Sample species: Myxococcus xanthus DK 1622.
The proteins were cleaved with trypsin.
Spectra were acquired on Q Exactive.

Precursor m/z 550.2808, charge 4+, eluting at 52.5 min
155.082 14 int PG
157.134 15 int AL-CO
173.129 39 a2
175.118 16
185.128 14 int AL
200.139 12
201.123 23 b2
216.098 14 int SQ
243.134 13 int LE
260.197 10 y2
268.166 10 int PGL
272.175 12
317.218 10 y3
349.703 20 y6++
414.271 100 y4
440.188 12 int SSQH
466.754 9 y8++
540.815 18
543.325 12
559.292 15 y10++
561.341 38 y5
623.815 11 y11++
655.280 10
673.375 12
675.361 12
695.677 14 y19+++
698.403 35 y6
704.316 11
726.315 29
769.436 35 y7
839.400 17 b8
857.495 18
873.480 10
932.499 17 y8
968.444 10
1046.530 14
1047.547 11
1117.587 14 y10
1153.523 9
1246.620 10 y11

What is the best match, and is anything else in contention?
LSSQHSQALEANYAHFPGLK
P(correct): 99%

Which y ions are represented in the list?
y2, y3, y4, y5, y6, y7, y8, y10, y11 and y19.

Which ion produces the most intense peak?
m/z 414.271 is labelled y4, which refers to the last 4 residues (PGLK), charge 1+.

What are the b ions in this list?
b2 and b8.